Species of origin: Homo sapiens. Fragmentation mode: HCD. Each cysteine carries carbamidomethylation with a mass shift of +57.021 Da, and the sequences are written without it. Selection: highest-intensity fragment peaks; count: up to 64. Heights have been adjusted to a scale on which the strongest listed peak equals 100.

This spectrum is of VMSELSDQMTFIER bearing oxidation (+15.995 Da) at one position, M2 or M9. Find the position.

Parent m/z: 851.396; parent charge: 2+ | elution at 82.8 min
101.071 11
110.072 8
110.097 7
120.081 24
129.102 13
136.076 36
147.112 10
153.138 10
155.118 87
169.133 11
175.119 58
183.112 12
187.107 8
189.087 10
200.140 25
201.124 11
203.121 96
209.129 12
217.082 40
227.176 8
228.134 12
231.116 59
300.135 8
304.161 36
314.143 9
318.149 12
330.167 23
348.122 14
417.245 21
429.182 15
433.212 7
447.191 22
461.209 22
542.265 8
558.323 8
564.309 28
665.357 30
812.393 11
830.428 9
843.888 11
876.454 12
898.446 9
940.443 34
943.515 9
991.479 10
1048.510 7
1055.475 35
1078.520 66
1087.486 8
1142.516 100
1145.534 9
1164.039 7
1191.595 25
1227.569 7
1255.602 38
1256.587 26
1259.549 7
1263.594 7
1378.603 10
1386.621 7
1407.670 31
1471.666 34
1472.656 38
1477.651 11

The modification is located at M9, i.e. VMSELSDQM(+15.99)TFIER. On the basis of b2 at 231.116, y9 at 1142.516 and y10 at 1255.602, the site that fits is M9, not M2.

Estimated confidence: high
Fragment annotation: 101.07 [immonium Q], 120.08 [immonium F], 175.12 [y1], 183.11 [internal-LS-H2O], 189.09 [internal-SE-CO], 201.12 [internal-LS], 203.12 [a2], 217.08 [internal-SE], 231.12 [b2], 300.14 [b3-H2O], 304.16 [y2], 318.15 [b3], 330.17 [internal-SEL], 348.12 [internal-MSE], 417.25 [y3], 429.18 [b4-H2O], 447.19 [b4], 461.21 [internal-MSEL], 542.27 [b5-H2O], 564.31 [y4], 665.36 [y5], 812.39 [y6], 876.45 [y7-CH4SO], 940.44 [y7], 991.48 [y8-CH4SO], 1055.48 [y8], 1078.52 [y9-CH4SO], 1142.52 [y9], 1191.60 [y10-CH4SO], 1255.60 [y10], 1407.67 [y12-CH4SO], 1471.67 [y12]